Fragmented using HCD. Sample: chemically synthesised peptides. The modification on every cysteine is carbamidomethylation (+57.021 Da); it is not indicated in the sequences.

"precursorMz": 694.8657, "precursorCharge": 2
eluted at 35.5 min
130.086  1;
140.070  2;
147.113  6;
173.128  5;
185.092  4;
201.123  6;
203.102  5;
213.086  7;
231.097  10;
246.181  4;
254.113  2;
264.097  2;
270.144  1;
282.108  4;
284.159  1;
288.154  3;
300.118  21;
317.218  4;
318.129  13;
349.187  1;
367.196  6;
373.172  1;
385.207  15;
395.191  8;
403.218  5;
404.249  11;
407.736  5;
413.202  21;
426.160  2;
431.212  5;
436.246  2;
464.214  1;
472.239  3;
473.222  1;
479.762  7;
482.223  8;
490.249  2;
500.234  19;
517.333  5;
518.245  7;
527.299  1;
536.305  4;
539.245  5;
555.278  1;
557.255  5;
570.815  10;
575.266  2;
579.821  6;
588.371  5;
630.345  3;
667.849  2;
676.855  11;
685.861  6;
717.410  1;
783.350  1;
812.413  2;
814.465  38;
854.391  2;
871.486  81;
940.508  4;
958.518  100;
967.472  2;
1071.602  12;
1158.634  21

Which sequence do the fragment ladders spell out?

The uncharged mass of the precursor at m/z 694.8657 (2+) is 1387.717 Da.

Beginning at water plus a proton (19.018), read the y ions from the C-terminus:
y1 147.113: +128.095 = K
y2 246.181: +99.068 = V
y3 317.218: +71.037 = A
y4 404.249: +87.031 = S
y5 517.333: +113.084 = L/I
y6 588.371: +71.038 = A
y7 717.410: +129.039 = E
y8 814.465: +97.055 = P
y9 871.486: +57.021 = G
y10 958.518: +87.032 = S
y11 1071.602: +113.084 = L/I
y12 1158.634: +87.032 = S
Step from the final y ion to the whole peptide (MH+): 230.09 = a gap (could be E + T, or M + V, in either order)

Reading the b ions from the N-terminus, with a proton (1.007) as the start:
b2 231.097: +230.090 = a gap (could be E + T, or M + V, in either order)
b3 318.129: +87.032 = S
b4 431.212: +113.083 = L/I
b5 518.245: +87.033 = S
b6 575.266: +57.021 = G

Result: [gap 230.090]SLSGPEALSAVK, incomplete where a mass is shown. Any L could be I.

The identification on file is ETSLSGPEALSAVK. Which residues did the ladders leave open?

- ET: calculated 230.090, observed 230.090
Its calculated mass is 1387.719 Da, and the precursor gives 1387.717.

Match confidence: 99%
Identified fragments: y1 (147.113), y2 (246.181), y3 (317.218), y4 (404.249), y5 (517.333), y6 (588.371), y7 (717.410), y8 (814.465), y8++ (407.736), y9 (871.486), y9++ (436.246), y10 (958.518), y10++ (479.762), y11 (1071.602), y11++ (536.305), y12 (1158.634), y12++ (579.821), y13++ (630.345), b2 (231.097), b3 (318.129), b4 (431.212), b5 (518.245), b6 (575.266), y1-NH3 (130.086), y10-H2O (940.508), y11-H2O++ (527.299), y12-H2O++ (570.815), b2-H2O (213.086), b3-H2O (300.118), b4-H2O (413.202), b5-H2O (500.234), b6-H2O (557.255), b8-H2O (783.350), b9-H2O (854.391), b10-H2O (967.472), a2 (203.102), a4 (403.218), a5 (490.249), p-H2O++ (685.861), internal SL-CO (173.128), internal SL (201.123), internal SLS-H2O (270.144), internal SLS (288.154)